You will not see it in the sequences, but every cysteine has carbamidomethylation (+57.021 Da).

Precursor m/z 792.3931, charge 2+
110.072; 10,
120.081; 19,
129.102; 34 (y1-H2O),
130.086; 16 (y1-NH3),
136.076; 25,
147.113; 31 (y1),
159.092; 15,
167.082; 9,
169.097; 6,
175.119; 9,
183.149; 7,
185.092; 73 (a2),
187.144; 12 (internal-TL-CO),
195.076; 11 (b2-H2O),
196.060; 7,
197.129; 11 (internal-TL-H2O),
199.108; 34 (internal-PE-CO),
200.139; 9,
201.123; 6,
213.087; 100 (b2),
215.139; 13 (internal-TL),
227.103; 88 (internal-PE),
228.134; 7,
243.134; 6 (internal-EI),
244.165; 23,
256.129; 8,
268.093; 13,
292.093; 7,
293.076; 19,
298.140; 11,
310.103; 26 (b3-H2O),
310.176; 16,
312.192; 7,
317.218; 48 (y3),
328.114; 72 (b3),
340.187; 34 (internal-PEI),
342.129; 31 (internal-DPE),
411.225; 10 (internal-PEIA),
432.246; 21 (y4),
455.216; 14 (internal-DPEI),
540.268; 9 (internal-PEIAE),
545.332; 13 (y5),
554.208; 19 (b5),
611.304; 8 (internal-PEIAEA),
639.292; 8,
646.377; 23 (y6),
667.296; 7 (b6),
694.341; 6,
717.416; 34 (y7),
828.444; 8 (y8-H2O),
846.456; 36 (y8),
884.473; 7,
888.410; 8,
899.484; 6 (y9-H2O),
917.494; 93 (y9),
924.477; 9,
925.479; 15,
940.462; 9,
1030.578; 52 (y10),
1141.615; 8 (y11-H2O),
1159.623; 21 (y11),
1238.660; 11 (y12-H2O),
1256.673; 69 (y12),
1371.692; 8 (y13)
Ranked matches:
* DPDPEIAEATLDGLK	0.99
PTMs: none; Matched intensity: 79%; Backbone bonds with an ion: 12 of 14; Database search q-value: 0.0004; Residues the ladder does not order: D1-P2, G13-L14

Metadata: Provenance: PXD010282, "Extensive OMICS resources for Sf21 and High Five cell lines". Species in the dataset: Spodoptera frugiperda and Trichoplusia ni. Conditions of this sample: strain: Sf21; material: cells; extract: tryptic peptides, high pH reversed-phase prefractionated; method: MaxQuant Andromeda peak list, HCD FTMS. Protein cleavage by trypsin. The peak lists were processed by MaxQuant, which moves fragments of known charge to their 1+ m/z.